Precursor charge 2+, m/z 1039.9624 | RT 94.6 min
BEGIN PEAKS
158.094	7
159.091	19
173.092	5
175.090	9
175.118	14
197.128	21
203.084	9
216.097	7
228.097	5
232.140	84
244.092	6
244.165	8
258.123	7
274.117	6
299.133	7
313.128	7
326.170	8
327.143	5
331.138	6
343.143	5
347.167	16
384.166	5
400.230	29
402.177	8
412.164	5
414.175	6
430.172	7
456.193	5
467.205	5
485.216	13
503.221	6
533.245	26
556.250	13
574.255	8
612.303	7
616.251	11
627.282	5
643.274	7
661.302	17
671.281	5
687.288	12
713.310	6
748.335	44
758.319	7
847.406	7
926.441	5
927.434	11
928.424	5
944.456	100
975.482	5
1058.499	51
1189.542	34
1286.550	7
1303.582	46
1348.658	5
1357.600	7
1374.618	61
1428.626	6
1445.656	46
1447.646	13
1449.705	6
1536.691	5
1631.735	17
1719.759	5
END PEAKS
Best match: MATGSWAANMNPVSQWDGR (99%)
Calculated mass: 2077.9098 Da
Precursor mass error: +0.2 ppm
Matched intensity: 78%
Measured neutral mass: 2077.910 Da
Residues whose order the peaks leave open: M1-A2, T3-S5
Assignments:
y1-NH3: 158.094
imm. W: 159.091
internal-AT: 173.092
a2: 175.090
y1: 175.118
internal-PV: 197.128
b2: 203.084
internal-SQ: 216.097
y2: 232.140
internal-WA: 258.123
internal-SW: 274.117
internal-GSW-H2O: 313.128
internal-GSW: 331.138
b4-H2O: 343.143
y3: 347.167
internal-SQW-H2O: 384.166
internal-SQW: 402.177
b5-H2O: 430.172
y4: 533.245
b6-H2O: 616.251
y5: 661.302
b7-H2O: 687.288
y6: 748.335
y7: 847.406
y8-H2O: 926.441
y8-NH3: 927.434
y8: 944.456
y9: 1058.499
y10: 1189.542
y11-NH3: 1286.550
y11: 1303.582
y12-NH3: 1357.600
y12: 1374.618
y13-NH3: 1428.626
y13: 1445.656
y14: 1631.735

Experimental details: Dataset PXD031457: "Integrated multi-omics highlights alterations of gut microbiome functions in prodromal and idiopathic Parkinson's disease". Experimental condition: organism: human gut metagenome; material: feces. Digested with trypsin. The data come from Q Exactive HF.